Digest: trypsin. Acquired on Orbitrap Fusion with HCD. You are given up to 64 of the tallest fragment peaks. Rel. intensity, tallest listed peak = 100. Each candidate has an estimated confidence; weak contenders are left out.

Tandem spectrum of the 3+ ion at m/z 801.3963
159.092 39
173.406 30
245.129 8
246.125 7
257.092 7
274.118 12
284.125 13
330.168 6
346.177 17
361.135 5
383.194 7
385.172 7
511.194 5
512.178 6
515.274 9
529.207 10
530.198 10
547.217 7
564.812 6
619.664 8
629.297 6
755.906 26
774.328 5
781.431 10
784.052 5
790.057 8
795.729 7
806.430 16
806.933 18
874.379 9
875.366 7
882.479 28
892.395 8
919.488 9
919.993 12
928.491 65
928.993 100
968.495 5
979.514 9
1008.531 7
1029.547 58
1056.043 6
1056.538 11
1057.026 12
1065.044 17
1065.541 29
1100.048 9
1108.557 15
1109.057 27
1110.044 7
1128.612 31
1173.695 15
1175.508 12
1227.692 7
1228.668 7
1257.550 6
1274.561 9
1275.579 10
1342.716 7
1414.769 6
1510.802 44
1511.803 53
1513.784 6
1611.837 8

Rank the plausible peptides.
WSN[Deamidated]GTPFTPADVVFTFDMLKK (high)

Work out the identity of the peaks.
y6 at 781.43, y7 +T at 882.48, y8 +F at 1029.55, y8++ at 515.27, y9 +V at 1128.61, y9++ at 564.81, y10 +V at 1227.69, y11 +D at 1342.72, y13 +PA at 1510.80, y13++ at 755.91, y14 +T at 1611.84, y14++ at 806.43, y16++ +PF at 928.49, y19++ +N[Deamidated]GT at 1065.04, y20++ +S at 1108.56, b2 +WS at 274.12, b5 +N[Deamidated]GT at 547.22, b8 +PFT at 892.40, b11 +PAD at 1175.51, b12 +V at 1274.56, y16-H2O++ at 919.49, y19-H2O++ at 1056.04, y19-NH3++ at 1056.54, y20-NH3++ at 1100.05, b5-H2O at 529.21, b8-H2O at 874.38, b8-NH3 at 875.37, b12-NH3 at 1257.55, a2 at 246.13, p-NH3+++ at 795.73, internal PF at 245.13, internal PAD at 284.13, internal TPF at 346.18, internal SN[Deamidated]GT at 361.14, internal PADV at 383.19, internal TPAD at 385.17, internal PFTPAD at 629.30, immonium W at 159.09, y14++ isotope at 806.93, y16-H2O++ isotope at 919.99, y16++ isotope at 928.99, y19++ isotope at 1065.54, y20++ isotope at 1109.06, y13 isotope at 1511.80

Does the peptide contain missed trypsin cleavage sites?
Missed sites: 1, after K20.